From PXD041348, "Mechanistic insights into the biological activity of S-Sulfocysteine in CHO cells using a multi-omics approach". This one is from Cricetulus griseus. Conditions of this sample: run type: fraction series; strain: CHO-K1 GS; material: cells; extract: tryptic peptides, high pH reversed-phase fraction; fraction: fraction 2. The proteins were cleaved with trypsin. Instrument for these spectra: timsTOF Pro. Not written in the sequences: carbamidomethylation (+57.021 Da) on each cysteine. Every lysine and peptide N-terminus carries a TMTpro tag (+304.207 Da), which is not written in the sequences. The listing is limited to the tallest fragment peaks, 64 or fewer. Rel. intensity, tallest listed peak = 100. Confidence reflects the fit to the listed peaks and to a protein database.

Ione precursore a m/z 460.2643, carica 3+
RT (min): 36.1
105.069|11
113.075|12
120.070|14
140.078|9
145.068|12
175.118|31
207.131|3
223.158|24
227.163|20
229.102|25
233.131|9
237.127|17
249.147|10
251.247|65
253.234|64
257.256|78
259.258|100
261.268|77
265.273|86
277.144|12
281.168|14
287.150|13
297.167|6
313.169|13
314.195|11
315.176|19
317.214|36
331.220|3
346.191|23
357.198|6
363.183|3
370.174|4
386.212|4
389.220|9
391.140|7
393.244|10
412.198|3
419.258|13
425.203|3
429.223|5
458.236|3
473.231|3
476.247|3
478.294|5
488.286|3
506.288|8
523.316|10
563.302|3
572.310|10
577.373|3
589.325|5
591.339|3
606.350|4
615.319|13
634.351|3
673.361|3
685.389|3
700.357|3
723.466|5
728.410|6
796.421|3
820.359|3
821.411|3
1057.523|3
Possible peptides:
  GGSQLSVDRR (0.90)
PTMs: only the fixed ones | Formula: C50[13C]7H100N18[15N]2O19 | Calculated monoisotopic mass: 1377.7649 Da | Error: +4.5 ppm | Cleavages seen: 5 of 9 | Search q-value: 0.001 | Protein's organism: Cricetulus griseus | Precursor neutral mass: 1377.771 Da
Marked peaks:
- 175.118: y1 +R
- 331.220: y2 +R
- 419.258: b2 +GG
- 506.288: b3 +S
- 634.351: b4 +Q
- 314.195: y2-NH3
- 429.223: y3-NH3
- 615.319: y5-NH3
- 728.410: y6-NH3
- 488.286: b3-H2O
- 478.294: a3
- 606.350: a4